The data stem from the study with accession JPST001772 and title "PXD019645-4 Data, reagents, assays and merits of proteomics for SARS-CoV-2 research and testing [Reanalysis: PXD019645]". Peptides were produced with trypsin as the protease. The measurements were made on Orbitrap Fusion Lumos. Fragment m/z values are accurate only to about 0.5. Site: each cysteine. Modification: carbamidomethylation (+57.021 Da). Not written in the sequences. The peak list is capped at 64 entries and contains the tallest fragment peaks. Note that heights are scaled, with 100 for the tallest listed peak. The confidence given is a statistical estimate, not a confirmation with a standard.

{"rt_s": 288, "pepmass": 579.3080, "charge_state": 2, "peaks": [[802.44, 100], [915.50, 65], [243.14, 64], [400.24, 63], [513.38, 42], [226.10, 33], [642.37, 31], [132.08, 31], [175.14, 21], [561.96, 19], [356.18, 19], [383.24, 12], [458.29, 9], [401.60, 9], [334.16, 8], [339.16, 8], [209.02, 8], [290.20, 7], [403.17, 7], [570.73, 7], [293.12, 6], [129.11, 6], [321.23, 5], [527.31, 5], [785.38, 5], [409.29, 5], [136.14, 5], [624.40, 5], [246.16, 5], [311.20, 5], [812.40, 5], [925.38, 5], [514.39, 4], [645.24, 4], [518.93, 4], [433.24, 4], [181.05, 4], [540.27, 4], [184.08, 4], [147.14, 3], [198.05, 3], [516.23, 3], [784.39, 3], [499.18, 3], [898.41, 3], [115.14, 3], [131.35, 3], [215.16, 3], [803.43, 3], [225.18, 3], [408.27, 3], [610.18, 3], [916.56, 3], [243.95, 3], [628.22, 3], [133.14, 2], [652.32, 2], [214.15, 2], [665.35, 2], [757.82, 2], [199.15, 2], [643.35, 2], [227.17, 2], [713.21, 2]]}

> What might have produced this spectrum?
NQLCEIPKR (confidence 0.99)

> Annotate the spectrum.
| m/z | ion |
|---|---|
| 175.14 | y1 +R |
| 400.24 | y3 +PK |
| 513.38 | y4 +I |
| 642.37 | y5 +E |
| 802.44 | y6 +C |
| 401.60 | y6 2+ |
| 915.50 | y7 +L |
| 458.29 | y7 2+ |
| 243.14 | b2 +NQ |
| 356.18 | b3 +L |
| 516.23 | b4 +C |
| 645.24 | b5 +E |
| 383.24 | y3-NH3 |
| 624.40 | y5-H2O |
| 784.39 | y6-H2O |
| 785.38 | y6-NH3 |
| 225.18 | b2-H2O |
| 226.10 | b2-NH3 |
| 339.16 | b3-NH3 |
| 499.18 | b4-NH3 |
| 628.22 | b5-NH3 |
| 215.16 | a2 |
| 514.39 | y4 M+1 |
| 643.35 | y5 M+1 |
| 803.43 | y6 M+1 |
| 916.56 | y7 M+1 |